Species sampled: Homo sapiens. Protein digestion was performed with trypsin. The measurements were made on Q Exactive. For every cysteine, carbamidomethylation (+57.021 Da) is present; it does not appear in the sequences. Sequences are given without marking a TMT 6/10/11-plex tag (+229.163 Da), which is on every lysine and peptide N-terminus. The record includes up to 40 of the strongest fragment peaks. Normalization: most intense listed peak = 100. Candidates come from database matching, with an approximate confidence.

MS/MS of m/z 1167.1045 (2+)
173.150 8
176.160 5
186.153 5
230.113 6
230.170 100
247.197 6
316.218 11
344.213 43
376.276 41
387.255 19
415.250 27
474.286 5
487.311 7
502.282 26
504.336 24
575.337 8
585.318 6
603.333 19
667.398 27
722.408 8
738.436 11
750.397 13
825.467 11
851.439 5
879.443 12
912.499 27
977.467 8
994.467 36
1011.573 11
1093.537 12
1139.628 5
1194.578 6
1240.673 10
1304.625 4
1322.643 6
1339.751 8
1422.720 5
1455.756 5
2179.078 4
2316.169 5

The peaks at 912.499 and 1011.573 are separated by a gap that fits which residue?
The distance between the peaks is 99.074, which fits the residue mass of valine (V), 99.068.

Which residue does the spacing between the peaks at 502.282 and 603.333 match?
Peak-to-peak difference 101.051; matches threonine (T), residue mass 101.048.

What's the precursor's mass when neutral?
It is 2332.194 Da, since (m/z − 1.00728) × 2 gives that value.

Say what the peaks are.
230.170 (whole tag) | 344.213 (b1) | 376.276 (y1) | 994.467 (b7) | 667.398 (y3) | 415.250 (b2) | 912.499 (y6) | 502.282 (b3) | 504.336 (y2) | 387.255 (a2) | 603.333 (b4) | 750.397 (b5) | 1093.537 (b8) | 879.443 (b6) | 825.467 (y5) | 738.436 (y4) | 1011.573 (y7) | 316.218 (a1) | 1240.673 (y9) | 722.408 (a5) | 575.337 (a4) | 1339.751 (y10) | 487.311 (y2-NH3) | 585.318 (b4-H2O) | 1322.643 (b10) | 1194.578 (b9) | 230.113 (internal-TQ) | 474.286 (a3) | 1139.628 (y8) | 1304.625 (b10-H2O)

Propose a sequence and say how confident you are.
NASTFEDVTQVSSAYQK (99%)